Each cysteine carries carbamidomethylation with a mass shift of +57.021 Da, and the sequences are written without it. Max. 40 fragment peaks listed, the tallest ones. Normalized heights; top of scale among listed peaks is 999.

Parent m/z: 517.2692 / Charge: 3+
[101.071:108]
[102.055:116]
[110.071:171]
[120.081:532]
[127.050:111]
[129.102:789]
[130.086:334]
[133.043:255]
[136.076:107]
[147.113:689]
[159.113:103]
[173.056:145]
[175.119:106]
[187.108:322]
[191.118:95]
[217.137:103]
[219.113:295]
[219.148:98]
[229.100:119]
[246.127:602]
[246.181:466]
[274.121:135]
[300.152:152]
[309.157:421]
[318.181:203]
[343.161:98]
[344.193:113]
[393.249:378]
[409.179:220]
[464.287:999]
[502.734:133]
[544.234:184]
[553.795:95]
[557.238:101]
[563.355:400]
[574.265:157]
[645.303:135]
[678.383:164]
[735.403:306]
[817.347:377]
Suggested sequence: [Acetyl]-KCLKDGAGDVAFVK
Estimated confidence: good
Modifications: acetylation on the N-terminus
Formula: C68H112N18O21S
Theoretical neutral mass: 1548.7970 Da
Matched intensity: 67%
Organism: Homo sapiens
Matched peaks:
m/z 120.081: imm F
m/z 129.102: y(1)-H2O
m/z 130.086: y(1)-NH3
m/z 133.043: imm C(cam)
m/z 147.113: y(1)
m/z 173.056: DG internal
m/z 191.118: AF-CO internal
m/z 219.113: AF internal
m/z 246.127: CL-CO internal
m/z 246.181: y(2)
m/z 274.121: CL internal
m/z 318.181: VAF internal
m/z 343.161: AGDV internal
m/z 393.249: y(3)
m/z 464.287: y(4)
m/z 553.795: y(11) 2+
m/z 563.355: y(5)
m/z 678.383: y(6)
m/z 735.403: y(7)

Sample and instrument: The biological material was derived from Homo sapiens. The spectra were recorded with HCD fragmentation.